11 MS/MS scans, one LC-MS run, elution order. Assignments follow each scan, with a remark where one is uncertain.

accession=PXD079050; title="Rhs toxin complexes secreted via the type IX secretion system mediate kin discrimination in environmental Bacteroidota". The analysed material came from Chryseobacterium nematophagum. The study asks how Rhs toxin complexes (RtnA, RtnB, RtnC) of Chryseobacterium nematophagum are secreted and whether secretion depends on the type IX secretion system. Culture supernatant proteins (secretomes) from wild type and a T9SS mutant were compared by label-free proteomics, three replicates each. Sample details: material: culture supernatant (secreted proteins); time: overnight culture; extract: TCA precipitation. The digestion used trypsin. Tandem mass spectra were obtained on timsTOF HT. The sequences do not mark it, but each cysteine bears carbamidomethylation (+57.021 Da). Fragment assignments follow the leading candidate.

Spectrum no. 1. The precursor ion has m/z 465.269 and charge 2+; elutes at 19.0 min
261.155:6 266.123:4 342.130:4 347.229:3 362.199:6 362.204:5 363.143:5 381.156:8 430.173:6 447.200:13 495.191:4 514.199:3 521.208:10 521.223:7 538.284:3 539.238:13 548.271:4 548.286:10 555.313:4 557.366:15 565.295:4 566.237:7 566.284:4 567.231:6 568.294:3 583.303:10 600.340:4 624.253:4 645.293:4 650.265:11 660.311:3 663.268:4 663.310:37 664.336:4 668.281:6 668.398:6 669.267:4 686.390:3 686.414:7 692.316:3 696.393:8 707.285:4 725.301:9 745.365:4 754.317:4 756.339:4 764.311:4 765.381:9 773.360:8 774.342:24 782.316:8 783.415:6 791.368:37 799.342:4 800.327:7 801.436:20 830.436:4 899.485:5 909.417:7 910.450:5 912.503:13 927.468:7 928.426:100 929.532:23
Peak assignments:
347.23 → y3
557.37 → y5
686.41 → y6
801.44 → y7
696.39 → b6
668.40 → y6-H2O
565.30 → b5-H2O
566.28 → b5-NH3
929.53 → precursor
Hits:
1. KDEPIISK [0.90]
Neutral mass: 928.523 Da

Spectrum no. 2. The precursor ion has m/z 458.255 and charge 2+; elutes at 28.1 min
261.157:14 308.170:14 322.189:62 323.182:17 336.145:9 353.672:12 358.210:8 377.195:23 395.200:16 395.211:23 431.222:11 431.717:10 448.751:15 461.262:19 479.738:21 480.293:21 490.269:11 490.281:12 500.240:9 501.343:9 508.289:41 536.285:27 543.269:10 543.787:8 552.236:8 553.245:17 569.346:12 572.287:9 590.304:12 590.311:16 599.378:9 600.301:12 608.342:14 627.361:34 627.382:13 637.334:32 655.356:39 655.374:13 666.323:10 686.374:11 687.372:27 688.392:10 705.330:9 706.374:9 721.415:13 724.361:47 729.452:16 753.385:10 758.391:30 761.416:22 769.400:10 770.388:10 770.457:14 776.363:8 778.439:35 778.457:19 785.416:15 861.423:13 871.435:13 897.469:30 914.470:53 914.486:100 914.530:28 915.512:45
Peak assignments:
261.16 → y2
608.34 → y5
721.42 → y6
778.44 → y7
308.17 → b3
395.20 → b4
508.29 → b5
655.36 → b6
769.40 → b7
761.42 → y7-NH3
377.20 → b4-H2O
490.28 → b5-H2O
637.33 → b6-H2O
480.29 → a5
627.36 → a6
Hits:
1. HGISIFNK [0.99]
Neutral mass: 914.495 Da

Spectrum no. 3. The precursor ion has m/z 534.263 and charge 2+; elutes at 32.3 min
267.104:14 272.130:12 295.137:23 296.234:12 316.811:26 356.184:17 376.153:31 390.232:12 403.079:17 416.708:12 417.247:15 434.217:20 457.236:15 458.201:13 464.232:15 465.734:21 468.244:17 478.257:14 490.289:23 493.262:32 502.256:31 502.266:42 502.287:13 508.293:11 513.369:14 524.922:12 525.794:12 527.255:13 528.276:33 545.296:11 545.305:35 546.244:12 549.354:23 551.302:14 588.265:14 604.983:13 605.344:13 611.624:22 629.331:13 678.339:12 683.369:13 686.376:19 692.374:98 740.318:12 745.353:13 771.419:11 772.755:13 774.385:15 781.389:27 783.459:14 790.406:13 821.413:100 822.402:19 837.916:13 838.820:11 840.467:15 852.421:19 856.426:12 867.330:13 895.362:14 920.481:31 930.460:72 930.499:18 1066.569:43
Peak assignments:
417.25 → y3
545.31 → y4
692.37 → y5
821.41 → y6
920.48 → y7
376.15 → b3
528.28 → y4-NH3
502.27 → precursor-CH4SO++
Hits:
1. M[Oxidation]VEFQIER [0.99]
Neutral mass: 1066.511 Da

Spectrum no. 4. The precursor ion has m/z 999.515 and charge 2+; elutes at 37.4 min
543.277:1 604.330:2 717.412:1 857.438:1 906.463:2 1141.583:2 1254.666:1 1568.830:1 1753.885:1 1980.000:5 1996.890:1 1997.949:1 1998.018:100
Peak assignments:
604.33 → y5
717.41 → y6
1141.58 → y10
1254.67 → y11
1568.83 → y14
906.46 → y17++
543.28 → b6
857.44 → b9
1998.02 → precursor
Hits:
1. SVGGEISNLGTEHISQLEK [0.90]
Neutral mass: 1997.015 Da

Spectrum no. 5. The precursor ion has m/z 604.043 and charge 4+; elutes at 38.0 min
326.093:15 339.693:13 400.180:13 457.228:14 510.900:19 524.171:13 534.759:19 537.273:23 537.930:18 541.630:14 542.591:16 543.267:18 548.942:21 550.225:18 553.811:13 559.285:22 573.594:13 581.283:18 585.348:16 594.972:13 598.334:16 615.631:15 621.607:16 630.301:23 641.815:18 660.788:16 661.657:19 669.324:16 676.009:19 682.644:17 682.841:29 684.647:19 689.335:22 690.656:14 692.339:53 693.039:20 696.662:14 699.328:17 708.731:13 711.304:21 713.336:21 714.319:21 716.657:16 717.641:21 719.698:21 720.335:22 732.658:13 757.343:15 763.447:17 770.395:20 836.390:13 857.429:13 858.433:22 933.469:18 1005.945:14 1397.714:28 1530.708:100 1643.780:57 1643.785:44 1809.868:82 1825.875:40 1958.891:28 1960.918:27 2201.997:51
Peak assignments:
933.47 → y8
641.82 → y10++
692.34 → y11++
1530.71 → y12
510.90 → y12+++
1643.79 → y13
1958.89 → y16
699.33 → b6
757.34 → y12-NH3++
1825.88 → y15-H2O
Hits:
1. VINQDEALM[Oxidation]TWYHKDFATSK [0.90]
Neutral mass: 2412.143 Da

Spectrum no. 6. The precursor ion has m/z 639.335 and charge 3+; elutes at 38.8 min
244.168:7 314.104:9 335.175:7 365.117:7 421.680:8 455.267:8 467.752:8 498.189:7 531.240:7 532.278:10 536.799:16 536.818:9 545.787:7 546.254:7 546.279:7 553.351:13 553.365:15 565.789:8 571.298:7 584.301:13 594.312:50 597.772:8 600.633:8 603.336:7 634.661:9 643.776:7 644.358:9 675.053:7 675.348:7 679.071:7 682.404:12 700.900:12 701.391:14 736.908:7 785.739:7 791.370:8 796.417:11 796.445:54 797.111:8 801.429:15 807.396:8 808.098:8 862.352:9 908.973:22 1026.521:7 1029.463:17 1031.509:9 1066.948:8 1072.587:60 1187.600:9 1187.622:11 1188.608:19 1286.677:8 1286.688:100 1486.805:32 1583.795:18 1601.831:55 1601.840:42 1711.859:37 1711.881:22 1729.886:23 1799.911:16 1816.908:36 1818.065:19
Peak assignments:
553.35 → y4
682.40 → y5
796.45 → y6
455.27 → y7++
1072.59 → y8
536.80 → y8++
1187.62 → y9
594.31 → y9++
1286.69 → y10
1486.81 → y12
1601.83 → y13
801.43 → y13++
1729.89 → y14
1816.91 → y15
908.97 → y15++
1711.88 → y14-H2O
1799.91 → y15-NH3
Hits:
1. VSQDSLVDYINEHKIR [0.99]
Neutral mass: 1914.983 Da

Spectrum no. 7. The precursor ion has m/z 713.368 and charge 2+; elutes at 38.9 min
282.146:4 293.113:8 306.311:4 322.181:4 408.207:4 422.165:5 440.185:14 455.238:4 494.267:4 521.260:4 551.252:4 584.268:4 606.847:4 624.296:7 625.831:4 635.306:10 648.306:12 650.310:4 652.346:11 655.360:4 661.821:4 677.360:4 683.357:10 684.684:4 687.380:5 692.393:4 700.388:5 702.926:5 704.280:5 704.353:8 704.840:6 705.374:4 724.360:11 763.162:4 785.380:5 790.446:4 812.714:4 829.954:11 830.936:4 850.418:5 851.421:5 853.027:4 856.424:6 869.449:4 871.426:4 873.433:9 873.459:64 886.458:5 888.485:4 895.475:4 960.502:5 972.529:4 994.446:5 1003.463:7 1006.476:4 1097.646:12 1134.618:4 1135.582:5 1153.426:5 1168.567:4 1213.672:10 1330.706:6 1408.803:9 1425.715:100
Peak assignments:
551.25 → y4
648.31 → y5
873.46 → y7
293.11 → b2
440.19 → b3
650.31 → b5
856.42 → y7-NH3
422.17 → b3-H2O
704.35 → precursor-H2O++
704.84 → precursor-NH3++
1425.72 → precursor
Hits:
1. EYFIPKPFDNR [0.99]
Neutral mass: 1424.721 Da

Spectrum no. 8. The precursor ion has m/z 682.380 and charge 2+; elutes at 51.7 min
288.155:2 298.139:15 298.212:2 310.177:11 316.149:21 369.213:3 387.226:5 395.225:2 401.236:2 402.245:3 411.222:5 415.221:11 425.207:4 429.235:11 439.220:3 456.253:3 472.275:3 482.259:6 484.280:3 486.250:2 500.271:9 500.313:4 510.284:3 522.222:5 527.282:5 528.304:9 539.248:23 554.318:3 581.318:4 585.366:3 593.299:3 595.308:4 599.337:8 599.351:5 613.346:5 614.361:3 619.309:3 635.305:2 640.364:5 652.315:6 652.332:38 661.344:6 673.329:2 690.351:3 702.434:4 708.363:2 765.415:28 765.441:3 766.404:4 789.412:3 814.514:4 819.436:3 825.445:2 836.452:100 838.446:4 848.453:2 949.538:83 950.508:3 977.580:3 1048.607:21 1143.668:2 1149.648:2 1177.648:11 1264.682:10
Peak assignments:
310.18 → y2
425.21 → y3
539.25 → y4
652.33 → y5
765.42 → y6
836.45 → y7
949.54 → y8
1048.61 → y9
1177.65 → y10
1264.68 → y11
316.15 → b3
415.22 → b4
528.30 → b5
599.34 → b6
522.22 → y4-NH3
635.31 → y5-NH3
298.14 → b3-H2O
288.16 → a3
387.23 → a4
500.31 → a5
298.21 → internal-LAL
429.24 → internal-SEVL
Hits:
1. VSEVLALLNDYK [0.99]
Neutral mass: 1362.745 Da

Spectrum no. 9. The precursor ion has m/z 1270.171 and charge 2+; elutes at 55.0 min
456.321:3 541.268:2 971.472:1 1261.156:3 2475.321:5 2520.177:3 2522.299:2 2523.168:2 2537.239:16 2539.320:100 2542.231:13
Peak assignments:
456.32 → y4
541.27 → b4
1261.16 → precursor-H2O++
2539.32 → precursor
Hits:
1. IYYTLTDEAPM[Oxidation]LATHSFLPIVK [0.60]
2. something else [0.40]
Neutral mass: 2538.327 Da

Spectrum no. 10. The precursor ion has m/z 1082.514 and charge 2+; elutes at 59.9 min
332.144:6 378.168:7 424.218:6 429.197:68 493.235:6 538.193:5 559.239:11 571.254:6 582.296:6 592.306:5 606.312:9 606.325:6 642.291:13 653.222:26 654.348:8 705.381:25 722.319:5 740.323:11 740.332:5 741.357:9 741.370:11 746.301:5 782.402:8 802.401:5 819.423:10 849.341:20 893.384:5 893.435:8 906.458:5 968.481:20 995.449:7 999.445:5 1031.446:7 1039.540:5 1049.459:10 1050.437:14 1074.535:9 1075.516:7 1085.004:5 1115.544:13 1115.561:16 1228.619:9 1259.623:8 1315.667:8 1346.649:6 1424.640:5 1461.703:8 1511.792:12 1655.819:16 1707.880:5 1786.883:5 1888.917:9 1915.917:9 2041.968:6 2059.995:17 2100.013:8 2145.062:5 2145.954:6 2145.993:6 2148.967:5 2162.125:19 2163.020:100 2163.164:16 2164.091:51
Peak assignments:
424.22 → y3
571.25 → y4
642.29 → y5
741.36 → y6
968.48 → y9
1115.56 → y10
1228.62 → y11
1315.67 → y12
1511.79 → y14
1915.92 → y17
378.17 → b3
538.19 → b4
653.22 → b5
849.34 → b7
1049.46 → b9
606.31 → y11-NH3++
1031.45 → b9-H2O
Hits:
1. TFECDPVSIFGGIVAM[Oxidation]NYK [0.99]
Neutral mass: 2163.013 Da
Likely co-fragmented peptide: IYTDLVNSGYTGVQATYTAK (2+), giving y6 654.35, b6 705.38, y7 782.40, b7 819.42, b8 906.46, y10 1039.54, y12 1259.62, y13 1346.65, y18 1888.92

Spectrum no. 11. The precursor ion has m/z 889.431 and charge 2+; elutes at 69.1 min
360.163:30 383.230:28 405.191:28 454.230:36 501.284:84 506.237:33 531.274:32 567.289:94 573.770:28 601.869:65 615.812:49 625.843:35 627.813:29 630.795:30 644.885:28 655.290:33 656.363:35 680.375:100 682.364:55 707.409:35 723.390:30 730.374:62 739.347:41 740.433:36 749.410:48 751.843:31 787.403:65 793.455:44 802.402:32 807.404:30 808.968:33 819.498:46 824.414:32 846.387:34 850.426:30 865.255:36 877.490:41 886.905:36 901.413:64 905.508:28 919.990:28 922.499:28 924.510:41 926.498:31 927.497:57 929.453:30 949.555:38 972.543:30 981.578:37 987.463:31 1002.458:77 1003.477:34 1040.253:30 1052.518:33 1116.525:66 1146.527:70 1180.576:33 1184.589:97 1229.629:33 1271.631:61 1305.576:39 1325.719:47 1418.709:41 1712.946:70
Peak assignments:
567.29 → y5
680.38 → y6
793.46 → y7
922.50 → y8
1184.59 → y10
1271.63 → y11
1418.71 → y12
360.16 → b3
627.81 → y11-NH3++
Hits:
1. DMLFSFDEIISFASR [0.99]
Neutral mass: 1776.847 Da